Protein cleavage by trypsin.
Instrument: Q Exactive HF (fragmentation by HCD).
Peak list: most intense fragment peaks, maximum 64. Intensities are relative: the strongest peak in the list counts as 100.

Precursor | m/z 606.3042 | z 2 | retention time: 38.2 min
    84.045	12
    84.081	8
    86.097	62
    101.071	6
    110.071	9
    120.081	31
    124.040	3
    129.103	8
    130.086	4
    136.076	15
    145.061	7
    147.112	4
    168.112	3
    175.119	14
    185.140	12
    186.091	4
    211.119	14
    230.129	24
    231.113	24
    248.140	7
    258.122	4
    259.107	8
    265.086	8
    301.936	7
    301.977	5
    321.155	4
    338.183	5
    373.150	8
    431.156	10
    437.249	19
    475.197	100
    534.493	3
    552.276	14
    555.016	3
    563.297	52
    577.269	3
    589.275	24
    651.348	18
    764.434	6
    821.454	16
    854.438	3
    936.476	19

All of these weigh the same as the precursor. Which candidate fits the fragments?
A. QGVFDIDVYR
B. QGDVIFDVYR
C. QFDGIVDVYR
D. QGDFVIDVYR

C - QFDGIVDVYR.

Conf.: 99%
Fragment matches:
- y1+ +R, 175.12
- y2+ +Y, 338.18
- y3+ +V, 437.25
- y4+ +D, 552.28
- y5+ +V, 651.35
- y6+ +I, 764.43
- y7+ +G, 821.45
- y8+ +D, 936.48
- y2-NH3+, 321.16
- b2-H2O+, 258.12
- b2-NH3+, 259.11
- b3-H2O+, 373.15
- b4-NH3+, 431.16
- a1+, 101.07
- a2+, 248.14
- imm(Q-NH3), 84.05
- imm(L/I), 86.10
- imm(F), 120.08
- imm(Y), 136.08